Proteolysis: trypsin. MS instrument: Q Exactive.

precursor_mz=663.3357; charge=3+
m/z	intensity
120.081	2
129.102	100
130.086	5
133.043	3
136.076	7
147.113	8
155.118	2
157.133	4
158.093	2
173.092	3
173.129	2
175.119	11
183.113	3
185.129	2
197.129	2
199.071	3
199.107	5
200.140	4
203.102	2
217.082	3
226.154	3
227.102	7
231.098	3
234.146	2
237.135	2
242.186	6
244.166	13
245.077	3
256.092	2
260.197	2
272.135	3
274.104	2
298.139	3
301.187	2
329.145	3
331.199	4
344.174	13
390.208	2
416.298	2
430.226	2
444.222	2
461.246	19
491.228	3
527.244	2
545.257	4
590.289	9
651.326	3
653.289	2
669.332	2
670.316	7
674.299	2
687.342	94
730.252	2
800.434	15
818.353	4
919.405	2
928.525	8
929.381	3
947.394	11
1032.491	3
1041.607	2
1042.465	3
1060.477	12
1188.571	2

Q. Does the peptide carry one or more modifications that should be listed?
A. Modifications to report: none.

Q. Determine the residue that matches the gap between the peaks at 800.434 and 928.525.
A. For a gap of 128.091, the match is lysine (K), with residue mass 128.095.

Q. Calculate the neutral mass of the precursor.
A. 1986.985 Da [(m/z − 1.00728) × 3].

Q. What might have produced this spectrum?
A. KATEDEGSELKIPEATNR
How sure: secure
Competing matches: -

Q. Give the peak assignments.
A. 158.09 -> y1-NH3, 173.09 -> internal-AT, 175.12 -> y1, 183.11 -> b2-NH3, 199.07 -> internal-SE-H2O, 199.11 -> internal-PE-CO, 200.14 -> b2, 203.10 -> internal-TE-CO, 217.08 -> internal-SE, 227.10 -> internal-PE, 231.10 -> internal-TE, 242.19 -> internal-LK, 245.08 -> internal-ED, 256.09 -> internal-EGS-H2O, 272.14 -> y2-NH3, 274.10 -> internal-EGS, 298.14 -> internal-PEA, 301.19 -> b3, 344.17 -> y6(2+), 390.21 -> y3, 430.23 -> b4, 444.22 -> y4-NH3, 461.25 -> y4, 527.24 -> b5-H2O, 545.26 -> b5, 590.29 -> y5, 651.33 -> b12(2+), 669.33 -> y6-H2O, 670.32 -> y6-NH3, 674.30 -> b6, 687.34 -> y6, 800.43 -> y7, 818.35 -> b8, 919.41 -> a9, 928.53 -> y8, 929.38 -> b9-H2O, 947.39 -> b9, 1032.49 -> a10, 1041.61 -> y9, 1042.47 -> b10-H2O, 1060.48 -> b10, 1188.57 -> b11

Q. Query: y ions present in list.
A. y1, y3, y4, y5, y6, y7, y8 and y9.

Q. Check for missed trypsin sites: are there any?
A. Missed cleavage count: 2; located after K1 and K11.